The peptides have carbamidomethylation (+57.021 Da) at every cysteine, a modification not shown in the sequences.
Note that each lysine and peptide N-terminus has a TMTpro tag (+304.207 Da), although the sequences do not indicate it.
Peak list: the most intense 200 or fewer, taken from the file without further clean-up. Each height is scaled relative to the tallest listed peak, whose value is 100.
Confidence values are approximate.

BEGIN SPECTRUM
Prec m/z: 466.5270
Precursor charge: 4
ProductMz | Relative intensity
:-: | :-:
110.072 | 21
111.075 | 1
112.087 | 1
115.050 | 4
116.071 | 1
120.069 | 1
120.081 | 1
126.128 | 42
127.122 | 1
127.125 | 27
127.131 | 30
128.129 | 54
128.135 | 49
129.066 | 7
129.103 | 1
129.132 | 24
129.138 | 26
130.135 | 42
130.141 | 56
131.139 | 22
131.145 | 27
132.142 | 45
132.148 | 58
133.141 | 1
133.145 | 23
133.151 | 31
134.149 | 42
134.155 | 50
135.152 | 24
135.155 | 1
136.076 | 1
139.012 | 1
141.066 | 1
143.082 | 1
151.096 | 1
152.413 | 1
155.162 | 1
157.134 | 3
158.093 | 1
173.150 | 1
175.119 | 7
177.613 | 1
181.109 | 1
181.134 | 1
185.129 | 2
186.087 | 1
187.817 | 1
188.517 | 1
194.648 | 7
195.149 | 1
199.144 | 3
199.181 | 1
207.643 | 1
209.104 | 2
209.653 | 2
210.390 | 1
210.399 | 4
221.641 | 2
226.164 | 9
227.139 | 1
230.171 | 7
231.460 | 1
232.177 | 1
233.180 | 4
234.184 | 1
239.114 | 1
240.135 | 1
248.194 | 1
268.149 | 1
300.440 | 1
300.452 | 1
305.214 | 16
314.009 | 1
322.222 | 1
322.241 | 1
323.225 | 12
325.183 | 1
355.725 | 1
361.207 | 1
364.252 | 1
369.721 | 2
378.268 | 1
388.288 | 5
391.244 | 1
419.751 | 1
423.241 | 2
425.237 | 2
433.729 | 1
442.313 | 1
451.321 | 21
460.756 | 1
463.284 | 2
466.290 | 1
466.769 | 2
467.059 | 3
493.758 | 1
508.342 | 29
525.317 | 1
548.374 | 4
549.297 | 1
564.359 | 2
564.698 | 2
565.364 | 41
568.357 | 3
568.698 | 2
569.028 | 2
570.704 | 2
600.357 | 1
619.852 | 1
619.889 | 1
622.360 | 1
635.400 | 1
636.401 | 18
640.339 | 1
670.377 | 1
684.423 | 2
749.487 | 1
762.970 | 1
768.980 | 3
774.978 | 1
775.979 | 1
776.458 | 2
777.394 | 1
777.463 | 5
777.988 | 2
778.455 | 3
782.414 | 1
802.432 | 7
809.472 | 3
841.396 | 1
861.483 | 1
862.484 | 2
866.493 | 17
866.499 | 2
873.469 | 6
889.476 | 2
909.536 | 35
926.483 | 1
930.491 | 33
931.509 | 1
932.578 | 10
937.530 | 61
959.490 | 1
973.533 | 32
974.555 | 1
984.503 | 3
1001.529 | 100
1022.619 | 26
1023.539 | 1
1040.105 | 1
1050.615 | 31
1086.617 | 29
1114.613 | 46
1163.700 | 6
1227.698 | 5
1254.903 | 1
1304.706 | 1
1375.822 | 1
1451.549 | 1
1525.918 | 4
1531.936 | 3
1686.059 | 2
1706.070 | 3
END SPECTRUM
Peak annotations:
y1 +K	451.321
y1^2	226.164
y2 +G	508.342
y3 +G	565.364
y4 +A	636.401
y5 +I	749.487
b4	802.432
b4^3	268.149
b5 +A	873.469
b6 +G	930.491
b7 +A	1001.529
b8 +I	1114.613
b9 +I	1227.698
b5-CH4SO	809.472
b6-CH4SO	866.493
b7-CH4SO	937.530
b7-NH3	984.503
b8-CH4SO	1050.615
b8-NH3^2	549.297
b9-CH4SO	1163.700
a7	973.533
a8	1086.617
int. GG	115.050
int. AG	129.066
int. AI-CO	157.134
int. HA-CO	181.109
int. AI	185.129
int. AGG	186.087
int. HA	209.104
Imm-H	110.072
Imm-R-NH3	112.087
whole tag	305.214
reporter	126.128
reporter	127.122
reporter	127.125
reporter	127.131
reporter	128.129
reporter	128.135
reporter	129.132
reporter	129.138
reporter	130.135
reporter	130.141
reporter	131.139
reporter	131.145
reporter	132.142
reporter	132.148
reporter	133.141
reporter	133.145
reporter	133.151
reporter	134.149
reporter	134.155
reporter	135.152
reporter	135.155
Imm-H 13C	111.075
Hits: {"RM[+15.9949]GHAGAIIAGGK": "99%"}
Mods: oxidation on M2 | Formula: C68[13C]14H141N21[15N]4O21S | Monoisotopic mass: 1862.0806 Da | Precursor error: -0.9 ppm | Explained intensity: 83% | Protein match: Succinate--CoA ligase [ADP/GDP-forming] subunit alpha, mitochondrial (SUCLG1, P53597) | Position in protein: 296-308 | Species: Homo sapiens | Observed mass: 1862.079 Da

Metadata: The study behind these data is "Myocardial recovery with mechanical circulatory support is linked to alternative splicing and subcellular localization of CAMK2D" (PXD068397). Taxonomy: Homo sapiens. Digested with trypsin. For these measurements the instrument was Q Exactive HF-X. The peak lists were processed by MaxQuant, which moves fragments of known charge to their 1+ m/z.